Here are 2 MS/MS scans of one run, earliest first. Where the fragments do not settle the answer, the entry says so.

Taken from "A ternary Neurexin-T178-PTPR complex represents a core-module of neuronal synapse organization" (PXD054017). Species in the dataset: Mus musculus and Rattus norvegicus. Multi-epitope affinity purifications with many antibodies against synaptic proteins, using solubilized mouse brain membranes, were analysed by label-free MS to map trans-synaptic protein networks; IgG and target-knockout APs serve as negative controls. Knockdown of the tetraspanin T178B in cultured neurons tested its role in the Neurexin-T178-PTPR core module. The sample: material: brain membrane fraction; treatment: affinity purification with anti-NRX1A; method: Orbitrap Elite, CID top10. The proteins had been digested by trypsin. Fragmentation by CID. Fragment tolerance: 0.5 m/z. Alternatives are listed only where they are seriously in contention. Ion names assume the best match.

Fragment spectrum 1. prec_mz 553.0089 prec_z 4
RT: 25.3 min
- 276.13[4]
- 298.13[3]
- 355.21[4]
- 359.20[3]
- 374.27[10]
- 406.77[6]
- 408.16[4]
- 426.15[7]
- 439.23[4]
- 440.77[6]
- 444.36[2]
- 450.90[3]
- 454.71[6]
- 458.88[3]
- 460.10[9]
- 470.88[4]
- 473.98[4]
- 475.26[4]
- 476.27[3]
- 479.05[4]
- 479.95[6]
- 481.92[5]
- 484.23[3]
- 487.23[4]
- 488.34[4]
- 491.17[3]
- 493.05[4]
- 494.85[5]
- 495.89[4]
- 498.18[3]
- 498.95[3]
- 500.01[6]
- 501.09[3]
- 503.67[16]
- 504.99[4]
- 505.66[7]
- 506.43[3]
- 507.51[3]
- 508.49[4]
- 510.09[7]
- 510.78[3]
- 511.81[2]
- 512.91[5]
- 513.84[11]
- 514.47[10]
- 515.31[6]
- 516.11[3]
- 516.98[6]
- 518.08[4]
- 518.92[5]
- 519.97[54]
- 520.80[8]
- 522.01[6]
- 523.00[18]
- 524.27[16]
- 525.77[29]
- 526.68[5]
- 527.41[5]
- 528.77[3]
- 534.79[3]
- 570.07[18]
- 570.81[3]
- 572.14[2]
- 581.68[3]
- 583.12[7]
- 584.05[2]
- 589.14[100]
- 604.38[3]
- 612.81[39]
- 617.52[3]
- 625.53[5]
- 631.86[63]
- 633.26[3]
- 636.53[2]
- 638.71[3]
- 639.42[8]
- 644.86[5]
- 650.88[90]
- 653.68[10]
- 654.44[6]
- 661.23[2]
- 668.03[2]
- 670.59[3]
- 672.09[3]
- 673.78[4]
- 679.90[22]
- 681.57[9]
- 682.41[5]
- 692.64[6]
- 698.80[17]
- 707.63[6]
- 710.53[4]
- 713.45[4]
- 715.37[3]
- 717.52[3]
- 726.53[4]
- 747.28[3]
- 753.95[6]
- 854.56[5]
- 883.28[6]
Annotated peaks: y6++ (374.27), y3 (460.10), y16+++ (570.07), y4 or y17+++ (589.14), y18+++ (612.81), y19+++ (631.86), y20+++ (650.88), y11++ (653.68), y21+++ (679.90), y22+++ (698.80), y6 (747.28)
Interpretation: GGGSGGAGGGSSLGHLHDSAEERR at M+1 (confidence 0.99)
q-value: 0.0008
Residues whose order the peaks leave open: A7-G8, G9-L13, G14-D18, S19-E21, E22-R24

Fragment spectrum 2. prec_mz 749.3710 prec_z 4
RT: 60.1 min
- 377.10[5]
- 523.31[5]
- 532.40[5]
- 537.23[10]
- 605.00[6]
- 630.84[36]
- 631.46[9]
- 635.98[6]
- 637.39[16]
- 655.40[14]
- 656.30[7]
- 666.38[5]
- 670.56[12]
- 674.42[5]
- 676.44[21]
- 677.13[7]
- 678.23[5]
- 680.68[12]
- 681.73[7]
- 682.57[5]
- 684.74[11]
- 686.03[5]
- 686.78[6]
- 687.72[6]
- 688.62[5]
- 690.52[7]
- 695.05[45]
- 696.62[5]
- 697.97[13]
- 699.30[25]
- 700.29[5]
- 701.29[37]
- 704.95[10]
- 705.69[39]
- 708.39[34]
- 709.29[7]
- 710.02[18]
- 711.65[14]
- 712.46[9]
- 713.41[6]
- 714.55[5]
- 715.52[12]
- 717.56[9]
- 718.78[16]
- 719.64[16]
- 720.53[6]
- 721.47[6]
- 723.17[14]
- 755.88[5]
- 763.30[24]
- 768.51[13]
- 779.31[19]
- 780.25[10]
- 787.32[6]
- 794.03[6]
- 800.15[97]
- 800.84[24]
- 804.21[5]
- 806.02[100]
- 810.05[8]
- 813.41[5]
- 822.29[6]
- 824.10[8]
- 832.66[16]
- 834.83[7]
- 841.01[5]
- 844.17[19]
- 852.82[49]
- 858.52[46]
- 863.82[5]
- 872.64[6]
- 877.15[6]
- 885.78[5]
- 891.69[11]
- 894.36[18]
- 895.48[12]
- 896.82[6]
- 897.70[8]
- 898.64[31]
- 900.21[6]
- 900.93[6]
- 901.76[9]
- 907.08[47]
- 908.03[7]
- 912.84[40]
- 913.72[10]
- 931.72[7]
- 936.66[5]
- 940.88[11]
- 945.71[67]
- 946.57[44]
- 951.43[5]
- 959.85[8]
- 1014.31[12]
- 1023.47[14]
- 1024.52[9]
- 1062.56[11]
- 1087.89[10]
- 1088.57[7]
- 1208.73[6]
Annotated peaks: y4 (523.31), y17+++ (630.84), y5 (637.39), y12++ (655.40), b18+++ (701.29), y6 or b6 (708.39), y20+++ or b20+++ (763.30), y14++ (768.51), y7 (779.31), y7 M+1 (780.25), y15++ (832.66), y22+++ (858.52), y8 (894.36), y8 M+1 (895.48), y23+++ (912.84), y17++ (945.71), y18++ (1014.31), y9 (1023.47), y9 M+1 (1024.52), y19++ (1087.89), b9-NH3 (1088.57)
Interpretation: TGTYRQ[Deamidated]LFHPEQLITGKEDAANNYAR (confidence 0.65); alternatively TGTYR[Deamidated]QLFHPEQLITGKEDAANNYAR (confidence 0.20)
The fragments leave the site open.